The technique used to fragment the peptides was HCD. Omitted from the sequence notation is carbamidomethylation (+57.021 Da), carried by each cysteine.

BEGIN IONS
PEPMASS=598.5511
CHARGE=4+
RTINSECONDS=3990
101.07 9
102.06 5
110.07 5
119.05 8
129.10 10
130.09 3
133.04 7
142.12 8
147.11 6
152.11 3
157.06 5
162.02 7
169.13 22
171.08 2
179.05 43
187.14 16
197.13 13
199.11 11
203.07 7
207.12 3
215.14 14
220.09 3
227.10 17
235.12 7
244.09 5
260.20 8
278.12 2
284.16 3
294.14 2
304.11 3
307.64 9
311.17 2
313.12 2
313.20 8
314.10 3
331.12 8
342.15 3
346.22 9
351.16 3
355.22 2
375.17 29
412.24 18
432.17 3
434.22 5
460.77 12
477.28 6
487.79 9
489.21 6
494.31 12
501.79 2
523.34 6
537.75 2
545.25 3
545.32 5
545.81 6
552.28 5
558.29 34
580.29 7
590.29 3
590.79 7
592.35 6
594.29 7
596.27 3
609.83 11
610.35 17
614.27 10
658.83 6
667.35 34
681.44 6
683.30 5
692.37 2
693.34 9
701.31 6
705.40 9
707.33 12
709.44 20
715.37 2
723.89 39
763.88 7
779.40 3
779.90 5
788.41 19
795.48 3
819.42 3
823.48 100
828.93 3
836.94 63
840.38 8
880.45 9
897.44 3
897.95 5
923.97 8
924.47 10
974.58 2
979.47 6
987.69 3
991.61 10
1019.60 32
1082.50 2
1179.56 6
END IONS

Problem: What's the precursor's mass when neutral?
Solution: Taking the proton mass 1.00728 off the m/z and then multiplying by 4 gives 2390.175 Da.

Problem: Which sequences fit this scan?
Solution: LTSDQSSPEIDEDRIPNPHLK
Match probability: 99%

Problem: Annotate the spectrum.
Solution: 147.11 = y1, 260.20 = y2, 494.31 = y4, 705.40 = y6, 974.58 = y8, 487.79 = y8^2+, 545.32 = y9^2+, 609.83 = y10^2+, 667.35 = y11^2+, 723.89 = y12^2+, 788.41 = y13^2+, 836.94 = y14^2+, 558.29 = y14^3+, 880.45 = y15^2+, 923.97 = y16^2+, 215.14 = b2, 545.25 = b5, 129.10 = y1-H2O, 130.09 = y1-NH3, 477.28 = y4-NH3, 658.83 = y11-NH3^2+, 715.37 = y12-NH3^2+, 779.40 = y13-H2O^2+, 779.90 = y13-NH3^2+, 979.47 = y17-NH3^2+, 197.13 = b2-H2O, 284.16 = b3-H2O, 614.27 = b6-H2O, 701.31 = b7-H2O, 187.14 = a2, 594.29 = parent-NH3^4+, 304.11 = int(TSD), 313.12 = int(SDQ-H2O), 331.12 = int(SDQ), 432.17 = int(TSDQ), 101.07 = imm(Q), 102.06 = imm(E), 110.07 = imm(H), 545.81 = y9^2+ iso1, 924.47 = y16^2+ iso1